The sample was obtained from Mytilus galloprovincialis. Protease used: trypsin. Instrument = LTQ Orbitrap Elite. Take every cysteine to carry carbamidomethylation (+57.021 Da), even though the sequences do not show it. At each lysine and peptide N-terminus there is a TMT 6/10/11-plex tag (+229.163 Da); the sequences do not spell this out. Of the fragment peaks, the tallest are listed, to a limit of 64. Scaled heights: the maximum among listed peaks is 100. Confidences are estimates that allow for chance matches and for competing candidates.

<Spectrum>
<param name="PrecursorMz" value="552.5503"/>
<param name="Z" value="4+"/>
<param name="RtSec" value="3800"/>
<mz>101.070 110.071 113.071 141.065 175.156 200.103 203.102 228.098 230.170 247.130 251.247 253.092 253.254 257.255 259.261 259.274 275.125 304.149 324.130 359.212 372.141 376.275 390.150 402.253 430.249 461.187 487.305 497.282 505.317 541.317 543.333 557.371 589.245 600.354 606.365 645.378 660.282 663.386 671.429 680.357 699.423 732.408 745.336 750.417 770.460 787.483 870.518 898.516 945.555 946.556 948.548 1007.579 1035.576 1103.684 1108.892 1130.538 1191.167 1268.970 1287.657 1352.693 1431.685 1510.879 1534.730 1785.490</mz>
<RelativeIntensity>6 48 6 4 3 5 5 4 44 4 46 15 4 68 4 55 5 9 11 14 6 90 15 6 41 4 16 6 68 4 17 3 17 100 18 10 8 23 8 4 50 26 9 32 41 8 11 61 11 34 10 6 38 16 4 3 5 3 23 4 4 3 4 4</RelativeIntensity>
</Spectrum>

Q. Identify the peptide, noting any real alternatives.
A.
#1 EALGVAQHHDAVSGTEK	0.99

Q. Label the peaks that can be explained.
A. 101.07: Q immonium, 110.07: H immonium, 200.10: int AQ, 230.17: tag ion, 247.13: int HH-CO, 253.09: int HD, 275.13: int HH, 324.13: int HDA, 359.21: b1, 376.28: y1, 390.15: int HHD, 402.25: a2, 430.25: b2, 461.19: int HHDA, 487.31: y2-H2O, 505.32: y2, 543.33: b3, 600.35: b4, 606.37: y3, 645.38: y4-H2O, 663.39: y4, 671.43: a5, 699.42: b5, 732.41: y5-H2O, 750.42: y5, 770.46: b6, 870.52: a7, 898.52: b7, 1007.58: a8, 1035.58: b8, 1287.66: b10

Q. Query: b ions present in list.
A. b1, b2, b3, b4, b5, b6, b7, b8 and b10.

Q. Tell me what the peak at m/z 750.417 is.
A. It is y5 at m/z 750.417: the last 5 residues (SGTEK), charge 1+.

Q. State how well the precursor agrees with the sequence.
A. The calculated m/z comes out at 552.5510, for an error of -1.2 ppm.

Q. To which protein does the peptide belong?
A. Alpha-mannosidase (MGAL_10B028265, A0A8B6FCA2), residues 302 to 318.